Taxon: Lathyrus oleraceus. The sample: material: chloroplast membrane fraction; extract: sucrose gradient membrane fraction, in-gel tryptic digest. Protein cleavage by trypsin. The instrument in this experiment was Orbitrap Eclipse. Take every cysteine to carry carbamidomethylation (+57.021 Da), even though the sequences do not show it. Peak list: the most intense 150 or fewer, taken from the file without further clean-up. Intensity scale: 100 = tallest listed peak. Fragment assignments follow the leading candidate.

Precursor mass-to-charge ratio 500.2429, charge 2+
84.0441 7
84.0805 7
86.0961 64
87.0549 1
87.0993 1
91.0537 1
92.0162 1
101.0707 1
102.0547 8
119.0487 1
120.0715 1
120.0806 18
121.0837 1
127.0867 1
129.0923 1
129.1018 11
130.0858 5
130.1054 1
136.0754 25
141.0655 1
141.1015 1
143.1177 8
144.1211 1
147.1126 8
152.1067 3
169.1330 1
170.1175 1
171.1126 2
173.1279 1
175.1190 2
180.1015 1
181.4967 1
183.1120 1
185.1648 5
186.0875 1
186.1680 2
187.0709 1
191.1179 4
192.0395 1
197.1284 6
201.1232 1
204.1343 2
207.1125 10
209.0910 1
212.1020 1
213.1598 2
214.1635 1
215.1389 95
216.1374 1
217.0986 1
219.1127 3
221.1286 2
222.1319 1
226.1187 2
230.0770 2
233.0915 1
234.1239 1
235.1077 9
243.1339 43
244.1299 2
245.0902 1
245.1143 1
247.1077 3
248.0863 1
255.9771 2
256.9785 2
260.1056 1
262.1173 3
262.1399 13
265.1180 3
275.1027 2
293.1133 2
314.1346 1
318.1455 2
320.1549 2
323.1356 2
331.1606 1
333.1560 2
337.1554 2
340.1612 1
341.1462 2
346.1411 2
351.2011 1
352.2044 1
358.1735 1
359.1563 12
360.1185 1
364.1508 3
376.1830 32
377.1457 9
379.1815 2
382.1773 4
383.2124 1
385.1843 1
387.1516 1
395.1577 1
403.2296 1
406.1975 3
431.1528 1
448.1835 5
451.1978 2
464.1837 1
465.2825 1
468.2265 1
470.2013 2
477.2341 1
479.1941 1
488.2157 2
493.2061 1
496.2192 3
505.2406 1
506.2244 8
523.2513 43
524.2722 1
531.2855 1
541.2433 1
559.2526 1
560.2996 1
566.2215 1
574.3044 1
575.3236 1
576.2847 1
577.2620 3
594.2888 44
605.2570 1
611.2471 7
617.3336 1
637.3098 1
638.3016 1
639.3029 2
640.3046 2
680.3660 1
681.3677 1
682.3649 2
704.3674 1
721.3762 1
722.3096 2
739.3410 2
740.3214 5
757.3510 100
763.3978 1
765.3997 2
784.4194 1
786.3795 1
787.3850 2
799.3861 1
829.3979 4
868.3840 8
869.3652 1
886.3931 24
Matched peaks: y1 +K 147.1126, y2 +D 262.1399, y3 +N 376.1830, y4 +F 523.2513, y5 +A 594.2888, y6 +Y 757.3510, y6 2+ 379.1815, y7 +E 886.3931, b2 +LE 243.1339, b3 +Y 406.1975, b4 +A 477.2341, y1-H2O 129.1018, y1-NH3 130.0858, y2-H2O 244.1299, y2-NH3 245.1143, y3-H2O 358.1735, y3-NH3 359.1563, y4-H2O 505.2406, y4-NH3 506.2244, y5-NH3 577.2620, y6-H2O 739.3410, y6-NH3 740.3214, y7-H2O 868.3840, y7-NH3 869.3652, a2 215.1389, int. AF-CO 191.1179, int. YA-CO 207.1125, int. AF 219.1127, int. ND 230.0770, int. FN-CO 234.1239, int. YA 235.1077, int. FN 262.1173, int. EY-CO 265.1180, int. EY-H2O 275.1027, int. EY 293.1133, int. AFN 333.1560, int. EYA-H2O 346.1411, int. EYA 364.1508, int. FND 377.1457, int. YAF 382.1773, int. AFND 448.1835, int. YAFN 496.2192, immonium E-H2O 84.0441, immonium K-NH3 84.0805, immonium L/I 86.0961, immonium N 87.0549, immonium E 102.0547, immonium F 120.0806, immonium Y 136.0754, immonium L/I 13C 87.0993, immonium F 13C 121.0837, y1-H2O 13C 130.1054
Interpretation: LEYAFNDK
Probability: 0.99
Close rivals: none
Formula: C46H66N10O15
Monoisotopic mass: 998.4709 Da
Precursor mass error: +0.3 ppm
Intensity explained: 82%
Bond coverage: 7 of 7
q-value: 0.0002
Organism: Pisum sativum
Observed mass: 998.471 Da
Residues whose order the peaks leave open: none